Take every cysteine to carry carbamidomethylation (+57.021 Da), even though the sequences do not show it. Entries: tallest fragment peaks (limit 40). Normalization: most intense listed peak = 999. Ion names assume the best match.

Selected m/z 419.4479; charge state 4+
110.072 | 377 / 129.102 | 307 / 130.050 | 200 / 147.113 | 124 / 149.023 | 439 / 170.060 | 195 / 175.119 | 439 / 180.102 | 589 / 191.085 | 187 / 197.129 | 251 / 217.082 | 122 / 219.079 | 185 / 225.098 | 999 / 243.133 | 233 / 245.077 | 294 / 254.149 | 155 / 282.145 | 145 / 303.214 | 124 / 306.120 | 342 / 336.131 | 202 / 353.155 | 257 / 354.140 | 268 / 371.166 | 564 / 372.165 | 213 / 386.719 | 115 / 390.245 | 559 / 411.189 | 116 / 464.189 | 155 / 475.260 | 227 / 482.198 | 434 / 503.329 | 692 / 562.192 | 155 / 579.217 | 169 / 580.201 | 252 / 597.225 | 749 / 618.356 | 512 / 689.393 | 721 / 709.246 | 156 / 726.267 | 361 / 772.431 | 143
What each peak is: y1 +R (175.119); y2 +K (303.214); y3 +S (390.245); y4 +I (503.329); y5 +D (618.356); y6 +A (689.393); y8++ +LM(+15.99) (475.260); b2 +HS (225.098); b3 +E (354.140); b4 +Q (482.198); b5 +D (597.225); b6 +E (726.267); y7-CH4SO (772.431); b3-H2O (336.131); b4-H2O (464.189); b5-H2O (579.217); b5-NH3 (580.201); b6-NH3 (709.246); int M(+15.99)A-CO (191.085); int SE (217.082); int M(+15.99)A (219.079); int EL (243.133); int DE (245.077); H immonium (110.072)
Candidates:
#1 HSEQDELM(+15.99)ADISKR | high
Mods: oxidation on M8
Formula: C67H111N21O27S
Calculated monoisotopic mass: 1673.7679 Da
Mass error: -3.2 ppm
Bond coverage: 11 of 13
Source protein: Melanoma inhibitory activity protein 2 (MIA2, Q96PC5)
Taxon: Homo sapiens
Neutral mass: 1673.762 Da

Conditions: Organism of origin: Homo sapiens. The protease used was trypsin. Peptides were fragmented with HCD.